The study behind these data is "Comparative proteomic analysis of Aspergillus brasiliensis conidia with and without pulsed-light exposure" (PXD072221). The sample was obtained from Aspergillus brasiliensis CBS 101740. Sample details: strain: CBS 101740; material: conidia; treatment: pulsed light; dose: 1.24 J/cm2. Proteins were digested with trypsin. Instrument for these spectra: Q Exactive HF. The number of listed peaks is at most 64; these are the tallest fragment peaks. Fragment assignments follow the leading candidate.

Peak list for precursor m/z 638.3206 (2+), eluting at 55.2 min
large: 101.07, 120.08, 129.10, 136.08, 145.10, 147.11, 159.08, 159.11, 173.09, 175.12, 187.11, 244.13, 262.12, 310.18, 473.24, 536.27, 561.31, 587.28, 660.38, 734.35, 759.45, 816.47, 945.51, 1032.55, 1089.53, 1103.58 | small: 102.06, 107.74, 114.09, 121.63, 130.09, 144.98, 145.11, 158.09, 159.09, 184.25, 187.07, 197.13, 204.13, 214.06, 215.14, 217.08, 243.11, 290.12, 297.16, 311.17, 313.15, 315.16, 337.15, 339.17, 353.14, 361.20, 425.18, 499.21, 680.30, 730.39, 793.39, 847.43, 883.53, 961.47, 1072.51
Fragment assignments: 147.11 [y1], 310.18 [y2], 473.24 [y3], 587.28 [y4], 734.35 [y5], 847.43 [y6], 961.47 [y7], 1089.53 [y8], 187.11 [b2], 315.16 [b3], 129.10 [y1-H2O], 130.09 [y1-NH3], 1072.51 [y8-NH3], 297.16 [b3-H2O], 159.11 [a2], 425.18 [int. FNY], 101.07 [imm Q], 120.08 [imm F], 136.08 [imm Y]
Possible peptides: {"SVQNIFNYYK": "99%"}
Modified residues: none; Precursor error: -2.3 ppm; Share of listed intensity explained: 34%; Bond coverage: 8 of 9; Protein's organism: Aspergillus brasiliensis; Measured neutral mass: 1274.627 Da
Likely co-fragmented peptide: TAASEGVVSLWR/2 at m/z 638.34, with 173.09 [b2], 175.12 [y1], 244.13 [b3], 361.20 [y2], 561.31 [y4], 660.38 [y5], 759.45 [y6], 816.47 [y7], 945.51 [y8], 1032.55 [y9], 1103.58 [y10]